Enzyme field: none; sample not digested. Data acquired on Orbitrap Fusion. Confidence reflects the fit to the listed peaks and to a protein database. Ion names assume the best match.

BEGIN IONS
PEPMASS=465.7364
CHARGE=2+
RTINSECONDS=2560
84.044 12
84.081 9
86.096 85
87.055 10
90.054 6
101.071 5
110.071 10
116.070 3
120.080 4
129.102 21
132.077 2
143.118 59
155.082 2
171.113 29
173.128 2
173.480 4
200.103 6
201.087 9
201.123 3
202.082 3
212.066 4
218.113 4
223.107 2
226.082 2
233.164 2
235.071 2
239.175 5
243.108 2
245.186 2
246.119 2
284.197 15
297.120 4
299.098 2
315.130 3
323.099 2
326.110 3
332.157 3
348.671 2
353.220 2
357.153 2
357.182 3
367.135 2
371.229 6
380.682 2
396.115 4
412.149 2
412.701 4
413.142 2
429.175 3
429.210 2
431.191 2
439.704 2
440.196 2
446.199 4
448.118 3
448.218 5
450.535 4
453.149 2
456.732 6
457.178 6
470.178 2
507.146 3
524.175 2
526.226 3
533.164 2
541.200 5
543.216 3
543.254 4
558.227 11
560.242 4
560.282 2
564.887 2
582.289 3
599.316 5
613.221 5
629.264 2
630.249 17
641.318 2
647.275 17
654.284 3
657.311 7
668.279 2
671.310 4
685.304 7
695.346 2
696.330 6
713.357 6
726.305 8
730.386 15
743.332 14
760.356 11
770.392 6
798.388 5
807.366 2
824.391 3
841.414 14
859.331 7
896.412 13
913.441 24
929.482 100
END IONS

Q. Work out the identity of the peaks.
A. 90.054 = y(1) +A | 218.113 = y(2) +Q | 332.157 = y(3) +N | 446.199 = y(4) +N | 560.242 = y(5) +N | 647.275 = y(6) +S | 760.356 = y(7) +L | 171.113 = b(2) +GL | 284.197 = b(3) +L | 371.229 = b(4) +S | 599.316 = b(6) +NN | 713.357 = b(7) +N | 841.414 = b(8) +Q | 200.103 = y(2)-18 | 201.087 = y(2)-17 | 315.130 = y(3)-17 | 429.175 = y(4)-17 | 543.216 = y(5)-17 | 629.264 = y(6)-18 | 630.249 = y(6)-17 | 743.332 = y(7)-17 | 353.220 = b(4)-18 | 582.289 = b(6)-17 | 695.346 = b(7)-18 | 696.330 = b(7)-17 | 824.391 = b(8)-17 | 143.118 = a(2) | 456.732 = precursor-18^2 | 173.128 = internal LS-28 | 201.123 = internal LS | 202.082 = internal SN | 243.108 = internal NQ | 357.153 = internal NNQ | 429.210 = internal LSNN | 84.044 = imm Q-17 | 86.096 = imm L/I | 87.055 = imm N | 101.071 = imm Q

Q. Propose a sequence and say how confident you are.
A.
1. GLLSNNNQA (confidence 99%)

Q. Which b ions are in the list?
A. b2, b3, b4, b6, b7 and b8.

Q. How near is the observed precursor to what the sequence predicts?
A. We calculate m/z 465.7356, so the error is +1.7 ppm.